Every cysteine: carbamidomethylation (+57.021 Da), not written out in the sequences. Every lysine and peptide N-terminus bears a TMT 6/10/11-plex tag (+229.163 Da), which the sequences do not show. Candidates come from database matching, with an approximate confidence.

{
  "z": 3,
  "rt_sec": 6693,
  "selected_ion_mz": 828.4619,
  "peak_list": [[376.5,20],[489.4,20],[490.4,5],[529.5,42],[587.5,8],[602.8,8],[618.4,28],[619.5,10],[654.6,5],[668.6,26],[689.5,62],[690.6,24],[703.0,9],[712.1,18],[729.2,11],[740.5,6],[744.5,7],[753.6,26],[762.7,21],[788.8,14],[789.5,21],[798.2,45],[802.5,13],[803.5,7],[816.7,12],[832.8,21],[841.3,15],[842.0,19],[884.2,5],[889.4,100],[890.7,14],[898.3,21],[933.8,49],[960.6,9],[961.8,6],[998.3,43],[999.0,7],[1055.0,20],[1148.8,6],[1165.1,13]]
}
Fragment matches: 489.4 y2, 618.4 y3, 689.5 y4, 802.5 y5, 960.6 y7, 1148.8 y9, 587.5 b1, 529.5 b5 2+, 602.8 b6 2+, 668.6 b7 2+, 712.1 b8 2+, 798.2 b10 2+, 841.3 b11 2+, 898.3 b12 2+, 933.8 b13 2+, 998.3 b14 2+, 1055.0 b15 2+, 703.0 b8-H2O 2+, 753.6 b9-H2O 2+, 762.7 b9 2+ or y12-H2O 2+, 490.4 y2 M+1, 619.5 y3 M+1, 690.6 y4 M+1, 803.5 y5 M+1, 961.8 y7 M+1
Top hit: KPEEDFMSTASIAEIK 99%
PTMs: only the fixed ones
Molecular formula: C102[13C]12H186N21[15N]3O34S
Share of listed intensity explained: 66%
Bond coverage: 12 of 15
Source protein: 26S proteasome regulatory subunit 6A (PAPYR_2839, A0ABQ8USB8)
Protein positions: 10-25
Organism: Paratrimastix pyriformis

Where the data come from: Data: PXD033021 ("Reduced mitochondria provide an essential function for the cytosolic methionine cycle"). Sample from Paratrimastix pyriformis. Sample details: material: cells; tmt channels: differential centrifugation subcellular fractions (LOPIT). Peptides were produced with trypsin as the protease. The fragmentation method was CID, and the measurements were made on Orbitrap Fusion. Expect fragment mass errors of up to 0.5 m/z.